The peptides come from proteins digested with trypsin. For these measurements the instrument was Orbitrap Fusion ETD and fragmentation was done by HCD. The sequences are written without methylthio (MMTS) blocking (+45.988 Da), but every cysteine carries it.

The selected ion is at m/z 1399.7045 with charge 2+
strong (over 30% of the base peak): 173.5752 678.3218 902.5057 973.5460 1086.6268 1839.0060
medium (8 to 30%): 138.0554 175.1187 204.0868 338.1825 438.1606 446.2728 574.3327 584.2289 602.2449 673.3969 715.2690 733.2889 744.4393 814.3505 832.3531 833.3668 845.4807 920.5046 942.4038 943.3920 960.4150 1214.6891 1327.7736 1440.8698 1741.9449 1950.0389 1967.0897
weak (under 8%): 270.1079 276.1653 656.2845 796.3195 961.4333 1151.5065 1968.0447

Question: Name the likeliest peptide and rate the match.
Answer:
* GTEQGEMVQPGDEILQLAGTAVQGLTR - secure, 99%

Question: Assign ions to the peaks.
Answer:
mz,ion
175.1187,y1
270.1079,b3-H2O
276.1653,y2
446.2728,y4
574.3327,y5
584.2289,b6-H2O
602.2449,b6
673.3969,y6
715.2690,b7-H2O
733.2889,b7
744.4393,y7
814.3505,b8-H2O
832.3531,b8
845.4807,y8
902.5057,y9
942.4038,b9-H2O
943.3920,b9-NH3
960.4150,b9
973.5460,y10
1086.6268,y11
1214.6891,y12
1327.7736,y13
1440.8698,y14
1741.9449,y17
1839.0060,y18
1950.0389,y19-NH3
1967.0897,y19

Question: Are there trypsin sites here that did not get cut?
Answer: No, none.

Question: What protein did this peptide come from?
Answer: Pro-interleukin-16 (Il16, O54824), residues 1261 to 1287.

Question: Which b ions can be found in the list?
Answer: b6, b7, b8 and b9.

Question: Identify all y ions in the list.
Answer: y1, y2, y4, y5, y6, y7, y8, y9, y10, y11, y12, y13, y14, y17, y18 and y19.